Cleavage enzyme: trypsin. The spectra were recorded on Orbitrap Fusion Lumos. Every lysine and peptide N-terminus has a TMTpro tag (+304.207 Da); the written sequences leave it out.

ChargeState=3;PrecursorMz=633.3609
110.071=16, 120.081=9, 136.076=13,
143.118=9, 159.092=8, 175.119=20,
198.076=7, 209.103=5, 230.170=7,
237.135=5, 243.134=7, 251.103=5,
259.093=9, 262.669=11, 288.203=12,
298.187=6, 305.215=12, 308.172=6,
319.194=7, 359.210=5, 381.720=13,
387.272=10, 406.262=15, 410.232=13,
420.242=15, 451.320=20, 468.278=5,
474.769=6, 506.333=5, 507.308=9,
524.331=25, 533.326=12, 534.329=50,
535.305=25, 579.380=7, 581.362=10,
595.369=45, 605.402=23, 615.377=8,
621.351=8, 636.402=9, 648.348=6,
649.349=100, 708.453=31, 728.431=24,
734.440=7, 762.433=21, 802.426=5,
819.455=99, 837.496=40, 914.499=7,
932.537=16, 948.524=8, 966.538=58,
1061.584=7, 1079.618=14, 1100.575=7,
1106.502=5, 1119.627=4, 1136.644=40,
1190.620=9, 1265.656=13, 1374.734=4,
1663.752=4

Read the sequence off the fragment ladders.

At charge 3+, a precursor m/z of 633.3609 gives a neutral mass of 1897.061 Da.

Here is the y series, read from the C-terminus and starting from water plus a proton (19.018):
y1 175.119: +156.101 = R
y2 288.203: +113.084 = L/I
y3 387.272: +99.069 = V
y4 524.331: +137.059 = H
y5 595.369: +71.038 = A
y6 708.453: +113.084 = L/I
y7 837.496: +129.043 = E
y8 966.538: +129.042 = E
y9 1079.618: +113.080 = L/I
y10 1136.644: +57.026 = G
From the final y ion to the full peptide (MH+): 761.42 = residues left unassigned

Starting from a proton (1.007), the b series reads from the N-terminus:
b1 406.262: +405.255 = T with the terminal +304.21
b2 535.305: +129.043 = E
b3 649.349: +114.044 = N
b4 762.433: +113.084 = L/I
b5 819.455: +57.022 = G
b6 932.537: +113.082 = L/I
b7 1061.584: +129.047 = E
b8 1190.620: +129.036 = E
b10 1374.734: +184.114 = perhaps A + L/I (order unknown)

Assigned peptide TENLGLEELAHVLR, theoretical mass 1897.059 Da. The masses do not tell L from I, so that choice is not read from the ladders.

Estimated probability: 99%
Annotation: immonium H 110.071 | y1 175.119 | int. AH 209.103 | int. HV 237.135 | int. LE 243.134 | int. EE 259.093 | y4++ 262.669 | y2 288.203 | y5++ 298.187 | cleaved tag 305.215 | int. AHV 308.172 | y3 387.272 | b1 406.262 | y8-H2O++ 474.769 | a2 507.308 | y4 524.331 | b2 535.305 | y5 595.369 | a3 621.351 | b3 649.349 | y6 708.453 | a4 734.440 | b4 762.433 | b5-NH3 802.426 | b5 819.455 | y7 837.496 | b6 932.537 | y8-H2O 948.524 | y8 966.538 | b7 1061.584 | y9 1079.618 | y10-NH3 1119.627 | y10 1136.644 | b8 1190.620 | b10 1374.734